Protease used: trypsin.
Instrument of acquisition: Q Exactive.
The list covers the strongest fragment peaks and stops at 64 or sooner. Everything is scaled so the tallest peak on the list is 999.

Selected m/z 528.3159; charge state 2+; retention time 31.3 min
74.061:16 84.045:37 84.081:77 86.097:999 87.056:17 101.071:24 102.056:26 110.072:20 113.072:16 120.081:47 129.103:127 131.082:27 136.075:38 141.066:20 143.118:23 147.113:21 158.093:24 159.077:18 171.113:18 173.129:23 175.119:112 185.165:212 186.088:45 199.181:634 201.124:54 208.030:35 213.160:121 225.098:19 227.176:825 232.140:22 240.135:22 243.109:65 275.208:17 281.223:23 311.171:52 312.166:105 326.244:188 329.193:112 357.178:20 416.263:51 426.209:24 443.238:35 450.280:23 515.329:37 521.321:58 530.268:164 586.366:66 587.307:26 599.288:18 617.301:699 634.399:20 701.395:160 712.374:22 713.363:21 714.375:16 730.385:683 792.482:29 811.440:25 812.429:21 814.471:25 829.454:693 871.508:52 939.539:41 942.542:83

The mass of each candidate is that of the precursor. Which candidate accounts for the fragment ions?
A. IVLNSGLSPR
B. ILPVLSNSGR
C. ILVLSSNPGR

(C)
How many b and y ions does each candidate match? 5 for A, 5 for B and 11 for C.

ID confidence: very high, 99%
Fragment ions: y_1 175.119 | y_2 232.140 | y_3 329.193 | y_4 443.238 | y_5 530.268 | y_6 617.301 | y_7 730.385 | y_8 829.454 | y_9 942.542 | b_2 227.176 | b_3 326.244 | y_1-NH3 158.093 | y_3-NH3 312.166 | y_4-NH3 426.209 | y_6-H2O 599.288 | y_7-H2O 712.374 | y_7-NH3 713.363 | y_8-H2O 811.440 | y_8-NH3 812.429 | a_2 199.181 | LS-CO internal 173.129 | LV-CO internal 185.165 | LS internal 201.124 | LV internal 213.160 | immonium L/I 86.097 | immonium N 87.056